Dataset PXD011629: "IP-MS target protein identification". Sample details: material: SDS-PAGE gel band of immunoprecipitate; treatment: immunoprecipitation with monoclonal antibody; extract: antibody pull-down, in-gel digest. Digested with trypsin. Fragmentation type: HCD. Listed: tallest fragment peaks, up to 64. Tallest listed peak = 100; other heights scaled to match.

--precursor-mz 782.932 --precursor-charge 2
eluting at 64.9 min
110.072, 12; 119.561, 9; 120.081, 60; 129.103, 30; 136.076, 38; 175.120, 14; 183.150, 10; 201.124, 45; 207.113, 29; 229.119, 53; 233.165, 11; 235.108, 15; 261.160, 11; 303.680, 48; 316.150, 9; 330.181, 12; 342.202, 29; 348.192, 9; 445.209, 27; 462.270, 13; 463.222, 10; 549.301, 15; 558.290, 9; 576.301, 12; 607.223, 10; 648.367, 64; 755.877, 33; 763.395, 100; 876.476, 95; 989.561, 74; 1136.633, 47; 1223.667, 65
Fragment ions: 120.081 (imm. F), 175.120 (y1), 201.124 (a2), 207.113 (internal SF-CO), 229.119 (b2), 233.165 (internal FL-CO), 235.108 (internal SF), 261.160 (internal FL), 316.150 (internal DIS), 330.181 (internal ISF-H2O), 342.202 (b3), 348.192 (internal ISF), 462.270 (y4), 463.222 (internal DISF), 549.301 (y5), 558.290 (b5-H2O), 576.301 (b5), 648.367 (y6), 763.395 (y7), 876.476 (y8), 989.561 (y9), 1136.633 (y10), 1223.667 (y11)
Putative IDs:
1) IDISFLLDVSSLSR, very high, 99%
PTMs: none
Monoisotopic mass: 1563.8508 Da
Matched intensity: 79%
Bonds covered: 10 of 13
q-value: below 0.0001
Taxon: Homo sapiens
Residues whose order the peaks leave open: I1-D2, S11-S13